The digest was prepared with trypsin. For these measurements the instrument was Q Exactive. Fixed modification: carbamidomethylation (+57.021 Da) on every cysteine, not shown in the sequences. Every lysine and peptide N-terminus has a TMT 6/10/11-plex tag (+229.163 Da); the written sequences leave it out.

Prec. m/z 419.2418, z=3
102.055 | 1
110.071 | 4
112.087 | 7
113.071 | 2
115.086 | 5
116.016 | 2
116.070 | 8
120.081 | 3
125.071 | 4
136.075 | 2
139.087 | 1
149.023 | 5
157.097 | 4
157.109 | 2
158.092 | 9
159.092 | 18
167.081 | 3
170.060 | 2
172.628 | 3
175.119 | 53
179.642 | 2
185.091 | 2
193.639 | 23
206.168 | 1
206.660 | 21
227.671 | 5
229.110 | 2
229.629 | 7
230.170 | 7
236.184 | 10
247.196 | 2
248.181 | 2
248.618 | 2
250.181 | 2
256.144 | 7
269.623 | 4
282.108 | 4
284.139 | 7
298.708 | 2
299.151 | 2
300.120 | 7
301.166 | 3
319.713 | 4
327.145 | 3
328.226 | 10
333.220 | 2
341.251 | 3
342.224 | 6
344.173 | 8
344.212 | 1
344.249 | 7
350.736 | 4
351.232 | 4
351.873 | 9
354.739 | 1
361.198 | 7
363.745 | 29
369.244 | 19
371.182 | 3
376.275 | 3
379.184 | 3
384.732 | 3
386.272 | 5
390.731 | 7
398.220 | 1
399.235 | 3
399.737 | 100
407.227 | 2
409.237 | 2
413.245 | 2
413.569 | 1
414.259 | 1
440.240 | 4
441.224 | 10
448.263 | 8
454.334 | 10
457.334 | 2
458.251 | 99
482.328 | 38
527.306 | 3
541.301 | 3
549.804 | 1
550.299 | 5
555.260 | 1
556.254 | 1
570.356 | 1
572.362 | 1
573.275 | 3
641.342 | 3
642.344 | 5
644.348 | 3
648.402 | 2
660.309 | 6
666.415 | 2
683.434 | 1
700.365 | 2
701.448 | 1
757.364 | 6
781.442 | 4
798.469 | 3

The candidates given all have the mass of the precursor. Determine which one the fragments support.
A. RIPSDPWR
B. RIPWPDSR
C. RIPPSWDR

The peptide is RIPSDPWR (A). b and y ions matched in the spectrum: 18 for A, 9 for B and 9 for C.

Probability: 99%
Fragment ions: b5++ 399.737; y3 458.251; y1 175.119; b2-NH3 482.328; b1++ 193.639; immonium W 159.092; y3-NH3 441.224; y1-NH3 158.092; b6++ 448.263; y2-NH3 344.173; immonium R-NH3 112.087; y2 361.198; int(PSD) 300.120; int(PW) 284.139; b5-H2O++ 390.731; tag ion 230.170; y3++ 229.629; int(PW-CO) 256.144; y6 757.364; y5 660.309; b4++ 342.224; b1 386.272; int(PSD-H2O) 282.108; y3-H2O 440.240; b5-NH3 781.442; int(PS-CO) 157.097; b5 798.469; b7++ 541.301; y4 573.275; y6++ 379.184; int(PS-H2O) 167.081; b4-NH3 666.415; int(PS) 185.091; y1-H2O 157.109; b2++ 250.181; b3++ 298.708; b4-H2O++ 333.220; b4 683.434; prec-NH3+++ 413.569; y4-NH3 556.254